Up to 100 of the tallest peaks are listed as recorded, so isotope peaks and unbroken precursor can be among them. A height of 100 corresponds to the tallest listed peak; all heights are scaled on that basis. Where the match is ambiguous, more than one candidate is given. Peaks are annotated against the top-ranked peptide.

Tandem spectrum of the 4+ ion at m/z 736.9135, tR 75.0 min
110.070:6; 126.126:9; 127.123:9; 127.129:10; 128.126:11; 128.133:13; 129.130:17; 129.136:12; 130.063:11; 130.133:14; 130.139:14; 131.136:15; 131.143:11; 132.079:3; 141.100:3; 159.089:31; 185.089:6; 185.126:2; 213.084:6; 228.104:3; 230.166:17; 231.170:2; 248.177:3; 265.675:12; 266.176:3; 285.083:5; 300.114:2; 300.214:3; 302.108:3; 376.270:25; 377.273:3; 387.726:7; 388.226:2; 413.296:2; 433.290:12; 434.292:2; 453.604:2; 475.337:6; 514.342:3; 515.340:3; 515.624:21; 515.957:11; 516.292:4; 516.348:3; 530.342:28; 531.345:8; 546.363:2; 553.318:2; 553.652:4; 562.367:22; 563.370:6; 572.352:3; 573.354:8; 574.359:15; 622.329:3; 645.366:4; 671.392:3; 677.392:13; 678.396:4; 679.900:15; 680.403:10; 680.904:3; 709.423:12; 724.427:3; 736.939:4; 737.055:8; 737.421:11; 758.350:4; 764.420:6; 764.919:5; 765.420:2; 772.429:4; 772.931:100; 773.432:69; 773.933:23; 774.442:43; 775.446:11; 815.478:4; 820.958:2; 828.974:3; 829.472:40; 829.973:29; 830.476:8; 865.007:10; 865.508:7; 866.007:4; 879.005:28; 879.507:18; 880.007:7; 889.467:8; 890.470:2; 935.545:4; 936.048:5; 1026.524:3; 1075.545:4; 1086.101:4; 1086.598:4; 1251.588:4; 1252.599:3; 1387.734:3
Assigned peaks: {"376.270": "y_1 +K[+229.1629]", "475.337": "y_2 +V", "562.367": "y_3 +S", "677.392": "y_4 +D", "387.726": "y_5^2 +P", "889.467": "y_6 +D", "1075.545": "y_7 +W", "679.900": "b_9^2", "453.604": "b_9^3", "772.931": "b_11^2 +AD", "515.624": "b_11^3", "829.472": "b_12^2 +L", "553.318": "b_12^3", "879.005": "b_13^2 +V", "935.545": "b_14^2 +I", "1086.101": "b_16^2 +WD", "671.392": "b_9-NH3^2", "764.420": "b_11-NH3^2", "820.958": "b_12-NH3^2", "185.089": "int(DP-CO)", "213.084": "int(DP)", "300.114": "int(PDS)", "302.108": "int(WD)", "159.089": "imm W", "230.166": "intact tag", "126.126": "reporter ion", "127.123": "reporter ion", "127.129": "reporter ion", "128.126": "reporter ion", "128.133": "reporter ion", "129.130": "reporter ion", "129.136": "reporter ion", "130.133": "reporter ion", "130.139": "reporter ion", "131.136": "reporter ion", "131.143": "reporter ion", "231.170": "intact tag M+1", "377.273": "y_1 M+1", "388.226": "y_5^2 M+1", "515.957": "b_11^3 M+1", "516.292": "b_11^3 M+2", "553.652": "b_12^3 M+1", "563.370": "y_3 M+1", "678.396": "y_4 M+1", "680.403": "b_9^2 M+1", "680.904": "b_9^2 M+2", "764.919": "b_11-NH3^2 M+1", "765.420": "b_11-NH3^2 M+2", "773.432": "b_11^2 M+1", "773.933": "b_11^2 M+2", "829.973": "b_12^2 M+1", "830.476": "b_12^2 M+2", "879.507": "b_13^2 M+1", "880.007": "b_13^2 M+2", "890.470": "y_6 M+1", "936.048": "b_14^2 M+1", "1086.598": "b_16^2 M+1"}
Proposed peptides:
  [+229.1629]-K[+229.1629]GRISVGSDADLVIWDPDSVK[+229.1629], probability 0.99
Chemical formula: C123[13C]12H221N30[15N]3O39 | Calculated mass: 2943.6638 Da | Share of listed intensity explained: 72% | Bond coverage: 11 of 20 | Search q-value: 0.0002 | Species: Mus musculus

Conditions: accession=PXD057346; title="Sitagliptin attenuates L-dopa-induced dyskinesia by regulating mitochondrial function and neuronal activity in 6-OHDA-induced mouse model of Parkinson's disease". The sample analysed here came from Mus musculus. Proteins were digested with trypsin. Spectra were recorded on Orbitrap Exploris 240 using HCD fragmentation.